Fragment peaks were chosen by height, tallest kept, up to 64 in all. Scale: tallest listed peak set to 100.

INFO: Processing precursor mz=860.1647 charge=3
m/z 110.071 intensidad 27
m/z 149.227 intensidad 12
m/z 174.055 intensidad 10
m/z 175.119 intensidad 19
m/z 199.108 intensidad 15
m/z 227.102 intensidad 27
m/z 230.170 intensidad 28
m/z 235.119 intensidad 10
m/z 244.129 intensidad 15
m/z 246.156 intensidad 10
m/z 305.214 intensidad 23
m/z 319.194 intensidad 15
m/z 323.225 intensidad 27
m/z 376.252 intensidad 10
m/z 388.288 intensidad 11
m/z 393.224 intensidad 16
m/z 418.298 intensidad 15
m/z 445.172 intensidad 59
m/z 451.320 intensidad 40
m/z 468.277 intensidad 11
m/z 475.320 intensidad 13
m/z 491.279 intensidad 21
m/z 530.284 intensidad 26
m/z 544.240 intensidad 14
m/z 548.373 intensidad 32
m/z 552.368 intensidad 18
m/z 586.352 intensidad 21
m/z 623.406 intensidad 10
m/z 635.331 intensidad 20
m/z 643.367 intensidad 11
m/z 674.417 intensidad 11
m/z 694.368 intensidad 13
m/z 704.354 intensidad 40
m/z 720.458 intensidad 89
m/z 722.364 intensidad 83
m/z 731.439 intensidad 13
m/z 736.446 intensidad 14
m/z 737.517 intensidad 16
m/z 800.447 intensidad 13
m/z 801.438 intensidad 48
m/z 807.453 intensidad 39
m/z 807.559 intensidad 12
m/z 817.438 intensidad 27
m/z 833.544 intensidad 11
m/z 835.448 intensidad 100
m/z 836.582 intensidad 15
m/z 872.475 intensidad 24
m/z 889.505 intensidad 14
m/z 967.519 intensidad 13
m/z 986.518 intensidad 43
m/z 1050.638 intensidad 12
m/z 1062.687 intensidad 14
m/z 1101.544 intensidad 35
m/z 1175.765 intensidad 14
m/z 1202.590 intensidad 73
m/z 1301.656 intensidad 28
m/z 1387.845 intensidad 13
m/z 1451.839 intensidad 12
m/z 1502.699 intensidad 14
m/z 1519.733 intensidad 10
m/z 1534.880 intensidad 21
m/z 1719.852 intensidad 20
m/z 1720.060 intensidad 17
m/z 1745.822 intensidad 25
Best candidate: [TMTpro]-K[TMTpro]VPELM[Oxidation]EM[Oxidation]FLPATK[TMTpro] [very strong, 99%]
Molecular formula: C99[13C]21H199N19[15N]6O31S2; Calculated mass: 2577.4732 Da; Precursor error: -0.4 ppm; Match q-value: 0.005; Source protein: AP-1 complex subunit gamma-1 (Ap1g1, P22892); Stretches of unproven order: P3-E4, M6-E7, M8-F9
Interpreted peaks:
451.320 y1
552.368 y2
623.406 y3
720.458 y4
833.544 y5
737.517 b1
836.582 b2
1062.687 b4
1175.765 b5
1451.839 b7
1387.845 b7-CH4SO
1534.880 b8-CH4SO
305.214 cleaved tag

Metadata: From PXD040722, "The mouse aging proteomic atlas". The sample under study is from Mus musculus. The digesting enzyme was trypsin. Recorded on Orbitrap Fusion Lumos.